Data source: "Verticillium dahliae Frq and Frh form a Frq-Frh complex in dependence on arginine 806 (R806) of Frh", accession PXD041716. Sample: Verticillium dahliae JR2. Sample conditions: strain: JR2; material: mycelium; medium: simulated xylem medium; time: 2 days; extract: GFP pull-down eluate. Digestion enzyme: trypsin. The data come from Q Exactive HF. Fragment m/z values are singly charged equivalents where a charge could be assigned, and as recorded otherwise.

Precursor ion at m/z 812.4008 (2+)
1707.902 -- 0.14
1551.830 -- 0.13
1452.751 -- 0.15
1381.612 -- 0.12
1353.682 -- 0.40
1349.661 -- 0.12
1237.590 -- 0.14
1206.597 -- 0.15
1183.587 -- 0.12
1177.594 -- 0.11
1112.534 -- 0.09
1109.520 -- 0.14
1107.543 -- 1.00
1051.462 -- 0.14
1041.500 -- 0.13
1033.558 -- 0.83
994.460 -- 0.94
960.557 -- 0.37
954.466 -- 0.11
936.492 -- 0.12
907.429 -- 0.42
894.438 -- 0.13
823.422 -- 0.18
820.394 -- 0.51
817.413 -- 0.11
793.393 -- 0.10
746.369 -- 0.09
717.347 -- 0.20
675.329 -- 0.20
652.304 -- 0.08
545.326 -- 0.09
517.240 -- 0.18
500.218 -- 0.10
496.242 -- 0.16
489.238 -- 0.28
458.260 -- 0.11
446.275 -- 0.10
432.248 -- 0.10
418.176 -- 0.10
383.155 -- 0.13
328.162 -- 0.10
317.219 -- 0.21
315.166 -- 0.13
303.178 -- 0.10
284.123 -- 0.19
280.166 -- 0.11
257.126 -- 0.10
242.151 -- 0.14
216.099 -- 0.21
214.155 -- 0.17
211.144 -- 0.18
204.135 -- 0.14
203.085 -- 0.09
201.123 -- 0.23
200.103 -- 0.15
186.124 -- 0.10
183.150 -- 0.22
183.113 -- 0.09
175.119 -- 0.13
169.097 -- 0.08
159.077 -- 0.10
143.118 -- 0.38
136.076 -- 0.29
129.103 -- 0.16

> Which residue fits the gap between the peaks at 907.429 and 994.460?
The gap comes to 87.031. The residue that fits is serine (S), residue mass 87.032.

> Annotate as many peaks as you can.
175.119: y1 +R | 303.178: y2 +Q | 489.238: y4 +GE | 820.394: y7 +PFS | 907.429: y8 +S | 994.460: y9 +S | 1107.543: y10 +L | 203.085: b2 +MA | 418.176: b4 +TN | 517.240: b5 +V | 500.218: b5-NH3 | 315.166: int. TNV

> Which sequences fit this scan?
- MATNVLSSPFSGEQR [90%]

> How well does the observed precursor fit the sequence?
The m/z calculates to 812.3934, so the error is +9.1 ppm.